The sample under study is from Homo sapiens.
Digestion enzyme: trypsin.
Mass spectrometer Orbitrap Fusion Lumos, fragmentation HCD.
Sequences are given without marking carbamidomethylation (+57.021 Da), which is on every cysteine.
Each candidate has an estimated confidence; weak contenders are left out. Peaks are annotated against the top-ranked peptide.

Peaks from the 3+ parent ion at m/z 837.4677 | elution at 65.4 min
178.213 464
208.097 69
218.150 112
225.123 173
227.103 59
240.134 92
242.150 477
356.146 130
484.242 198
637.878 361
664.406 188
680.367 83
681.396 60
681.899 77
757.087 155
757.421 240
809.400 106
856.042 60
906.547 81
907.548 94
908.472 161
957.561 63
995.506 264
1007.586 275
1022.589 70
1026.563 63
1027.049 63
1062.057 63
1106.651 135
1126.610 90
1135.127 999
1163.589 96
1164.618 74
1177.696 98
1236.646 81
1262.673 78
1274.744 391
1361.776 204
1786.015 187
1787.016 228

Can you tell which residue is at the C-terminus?
Residue: lysine (K).

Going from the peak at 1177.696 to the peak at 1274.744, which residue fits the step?
The step is 97.048; proline (P) has residue mass 97.053 and matches it.

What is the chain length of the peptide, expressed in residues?
Residue count: 22.

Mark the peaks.
218.150  y2 +AK
664.406  y6
906.547  y7 +K[GG]
1007.586  y8 +T
1106.651  y9 +V
1177.696  y10 +A
1274.744  y11 +P
637.878  y11(2+)
1361.776  y12 +S
681.396  y12(2+)
1786.015  y16
957.561  y17(2+) +K
1135.127  y20(2+) +PEE
757.087  y20(3+)
242.150  b2 +IQ
1236.646  b11
1126.610  y20-17(2+)
225.123  b2-17
227.103  internal-PE
356.146  internal-PEE
484.242  internal-PEEK
681.899  y12(2+)+i
757.421  y20(3+)+i
1787.016  y16+i

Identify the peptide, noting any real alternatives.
{"IQPEEKPVEVSPAVTK[GG]GLYIAK": 0.99}